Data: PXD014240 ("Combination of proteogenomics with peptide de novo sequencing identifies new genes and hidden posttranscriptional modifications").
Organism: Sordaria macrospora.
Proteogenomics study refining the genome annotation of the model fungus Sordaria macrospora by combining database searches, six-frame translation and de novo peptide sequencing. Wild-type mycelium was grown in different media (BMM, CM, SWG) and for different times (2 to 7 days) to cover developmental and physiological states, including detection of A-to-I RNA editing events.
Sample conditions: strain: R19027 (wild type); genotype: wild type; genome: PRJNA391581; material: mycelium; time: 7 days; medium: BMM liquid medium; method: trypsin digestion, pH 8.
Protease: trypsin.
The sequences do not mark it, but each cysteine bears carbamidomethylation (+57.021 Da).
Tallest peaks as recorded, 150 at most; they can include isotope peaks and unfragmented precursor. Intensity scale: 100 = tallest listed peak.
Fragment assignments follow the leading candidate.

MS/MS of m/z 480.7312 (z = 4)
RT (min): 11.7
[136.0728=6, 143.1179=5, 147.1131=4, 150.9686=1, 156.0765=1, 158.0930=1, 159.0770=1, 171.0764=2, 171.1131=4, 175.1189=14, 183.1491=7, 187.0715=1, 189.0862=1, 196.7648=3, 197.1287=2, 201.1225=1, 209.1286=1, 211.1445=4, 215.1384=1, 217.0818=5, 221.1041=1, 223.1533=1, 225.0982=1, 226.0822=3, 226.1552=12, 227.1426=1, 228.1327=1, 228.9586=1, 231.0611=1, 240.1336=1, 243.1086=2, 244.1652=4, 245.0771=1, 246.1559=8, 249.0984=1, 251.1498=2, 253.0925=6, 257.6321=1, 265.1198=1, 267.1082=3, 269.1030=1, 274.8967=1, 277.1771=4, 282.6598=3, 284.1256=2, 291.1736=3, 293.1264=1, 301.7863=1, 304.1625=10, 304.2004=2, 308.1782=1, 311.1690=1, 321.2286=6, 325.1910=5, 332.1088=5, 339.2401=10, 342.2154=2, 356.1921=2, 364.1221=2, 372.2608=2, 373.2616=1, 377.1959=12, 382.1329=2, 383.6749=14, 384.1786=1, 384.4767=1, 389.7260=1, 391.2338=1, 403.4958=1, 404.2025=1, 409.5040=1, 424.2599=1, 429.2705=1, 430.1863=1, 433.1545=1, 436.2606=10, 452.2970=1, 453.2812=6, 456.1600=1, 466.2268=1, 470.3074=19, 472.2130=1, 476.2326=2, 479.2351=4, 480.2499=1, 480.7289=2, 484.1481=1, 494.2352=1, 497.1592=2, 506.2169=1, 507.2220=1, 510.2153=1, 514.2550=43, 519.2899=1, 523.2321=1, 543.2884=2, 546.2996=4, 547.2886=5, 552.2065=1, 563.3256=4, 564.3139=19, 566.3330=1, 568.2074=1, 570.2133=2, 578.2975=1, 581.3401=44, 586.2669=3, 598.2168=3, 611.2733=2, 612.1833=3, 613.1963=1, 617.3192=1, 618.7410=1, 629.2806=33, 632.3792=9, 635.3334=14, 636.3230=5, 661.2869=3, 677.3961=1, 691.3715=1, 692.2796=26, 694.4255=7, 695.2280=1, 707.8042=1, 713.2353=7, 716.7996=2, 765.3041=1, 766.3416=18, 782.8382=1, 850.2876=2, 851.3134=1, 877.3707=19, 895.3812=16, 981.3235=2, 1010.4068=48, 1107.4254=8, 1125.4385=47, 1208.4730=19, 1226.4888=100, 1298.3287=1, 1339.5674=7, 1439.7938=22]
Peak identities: 175.1189 is y1 +R, 246.1559 is y2 +A, 377.1959 is y3 +M, 514.2550 is y4 +H, 257.6321 is y4++, 629.2806 is y5 +D, 766.3416 is y6 +H, 383.6749 is y6++, 895.3812 is y7 +E, 1010.4068 is y8 +D, 1125.4385 is y9 +D, 1226.4888 is y10 +T, 409.5040 is y10+++, 1339.5674 is y11 +L, 226.1552 is b2 +KP, 339.2401 is b3 +L, 453.2812 is b4 +N, 227.1426 is b4++, 581.3401 is b5 +Q, 291.1736 is b5++, 694.4255 is b6 +L, 158.0930 is y1-NH3, 611.2733 is y5-H2O, 877.3707 is y7-H2O, 1107.4254 is y9-H2O, 1208.4730 is y10-H2O, 661.2869 is y11-H2O++, 209.1286 is b2-NH3, 321.2286 is b3-H2O, 563.3256 is b5-H2O, 564.3139 is b5-NH3, 282.6598 is b5-NH3++, 677.3961 is b6-NH3, 389.7260 is b7-NH3++, 476.2326 is precursor-H2O++++, 480.7289 is precursor++++, 183.1491 is int(PL-CO), 189.0862 is int(TD-CO), 197.1287 is int(LT-H2O), 211.1445 is int(PL), 215.1384 is int(LT), 217.0818 is int(TD), 225.0982 is int(HD-CO), 228.1327 is int(LN), 231.0611 is int(DD), 243.1086 is int(NQ), 245.0771 is int(DE), 249.0984 is int(EH-H2O), 253.0925 is int(HD), 267.1082 is int(EH), 332.1088 is int(TDD), 356.1921 is int(LNQ), 364.1221 is int(DEH-H2O), 382.1329 is int(DEH), 497.1592 is int(DDEH), 566.3330 is int(PLNQL), 384.1786 is y6++ isotope
Best hit: KPLNQLTDDEHDHMAR
Chance of being right: 99%
Other contenders: none in contention
Modifications: none
Formula: C79H126N26O28S
Precursor error: +0.1 ppm
Matched intensity: 70%
Backbone bonds with an ion: 14 of 15
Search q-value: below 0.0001
Taxon: Sordaria macrospora
Measured neutral mass: 1918.896 Da